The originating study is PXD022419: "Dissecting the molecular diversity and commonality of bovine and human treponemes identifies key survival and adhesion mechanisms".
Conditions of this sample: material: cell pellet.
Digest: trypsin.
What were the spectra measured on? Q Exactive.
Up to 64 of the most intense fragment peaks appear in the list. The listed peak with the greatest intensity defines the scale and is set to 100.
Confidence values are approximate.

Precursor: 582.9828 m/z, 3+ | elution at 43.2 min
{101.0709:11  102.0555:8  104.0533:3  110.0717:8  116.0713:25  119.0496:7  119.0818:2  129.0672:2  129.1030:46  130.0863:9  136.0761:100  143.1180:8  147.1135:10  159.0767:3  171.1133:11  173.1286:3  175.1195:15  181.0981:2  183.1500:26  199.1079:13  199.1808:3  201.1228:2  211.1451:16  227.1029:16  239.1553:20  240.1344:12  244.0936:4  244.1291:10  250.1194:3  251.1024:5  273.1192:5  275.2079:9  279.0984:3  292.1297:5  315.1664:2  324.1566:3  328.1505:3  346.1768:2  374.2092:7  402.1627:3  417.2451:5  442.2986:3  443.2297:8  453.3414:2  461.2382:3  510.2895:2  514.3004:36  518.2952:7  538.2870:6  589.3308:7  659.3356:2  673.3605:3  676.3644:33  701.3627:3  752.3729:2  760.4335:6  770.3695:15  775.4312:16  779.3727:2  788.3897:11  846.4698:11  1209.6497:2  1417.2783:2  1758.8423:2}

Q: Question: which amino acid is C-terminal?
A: K, lysine.

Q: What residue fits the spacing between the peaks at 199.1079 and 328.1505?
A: The step is 129.0426; glutamate (E) has residue mass 129.0426 and matches it.

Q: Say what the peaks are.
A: y1 +K = 147.1135, y2 +K = 275.2079, y4 +NE = 518.2952, y5 +A = 589.3308, y6 +S = 676.3644, y7 +V = 775.4312, y8 +A = 846.4698, y11 +YSI = 1209.6497, b2 +TP = 199.1079, b3 +E = 328.1505, b5 +PI = 538.2870, b7 +YS = 788.3897, y1-H2O = 129.1030, y1-NH3 = 130.0863, y6-NH3 = 659.3356, b2-H2O = 181.0981, b7-H2O = 770.3695, a2 = 171.1133, a5 = 510.2895, int(SA) = 159.0767, int(SI-CO) = 173.1286, int(PI-CO) = 183.1500, int(SI) = 201.1228, int(PI) = 211.1451, int(PE) = 227.1029, int(NE) = 244.0936, int(YS) = 251.1024, int(SAN) = 273.1192, int(PEP) = 324.1566, int(PIY) = 374.2092, int(SANE) = 402.1627, int(PIYS) = 461.2382, imm E = 102.0555, imm Y = 136.0761

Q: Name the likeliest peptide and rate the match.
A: TPEPIYSIAVSANEKK (confidence 0.99)

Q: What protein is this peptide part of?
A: Elongation factor G (fusA, A0A0B7GUM4, Treponema phagedenis), residues 395 to 410.

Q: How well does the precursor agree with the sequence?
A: The expected m/z is 582.9806, making the error +3.8 ppm.